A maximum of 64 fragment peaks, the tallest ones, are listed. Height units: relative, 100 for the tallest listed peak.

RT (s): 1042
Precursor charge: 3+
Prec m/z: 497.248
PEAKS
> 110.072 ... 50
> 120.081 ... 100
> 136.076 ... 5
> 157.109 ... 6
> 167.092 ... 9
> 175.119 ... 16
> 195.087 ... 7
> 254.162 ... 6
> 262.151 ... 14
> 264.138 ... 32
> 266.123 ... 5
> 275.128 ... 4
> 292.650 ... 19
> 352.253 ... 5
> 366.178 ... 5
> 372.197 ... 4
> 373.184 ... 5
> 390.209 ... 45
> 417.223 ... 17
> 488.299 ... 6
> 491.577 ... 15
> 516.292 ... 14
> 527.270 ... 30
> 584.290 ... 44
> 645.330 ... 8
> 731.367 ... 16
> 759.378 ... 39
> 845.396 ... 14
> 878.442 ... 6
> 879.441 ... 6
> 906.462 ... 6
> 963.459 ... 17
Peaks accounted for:
110.07: imm(H)
120.08: imm(F)
136.08: imm(Y)
157.11: y1-H2O
167.09: internal-GH-CO
175.12: y1
195.09: internal-GH
254.16: b2
262.15: y2
264.14: y4++
266.12: internal-HQ
292.65: y5++
366.18: y6++
372.20: y3-H2O
373.18: y3-NH3
390.21: y3
417.22: b3
488.30: a4
491.58: p-NH3+++
516.29: b4
527.27: y4
584.29: y5
645.33: b5
731.37: y6
759.38: b7
845.40: y8
963.46: b9
Assignment: RPYVEGGFGHQSR (confidence 99%)
Modified residues: none
Elemental formula: C65H96N22O19
Explained intensity: 95%
Neutral mass: 1488.722 Da
Peptide ends: one end was not made by the enzyme
Residues the ladder does not order: R1-P2

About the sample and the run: The proteins had been digested by trypsin. Data were collected on Q Exactive.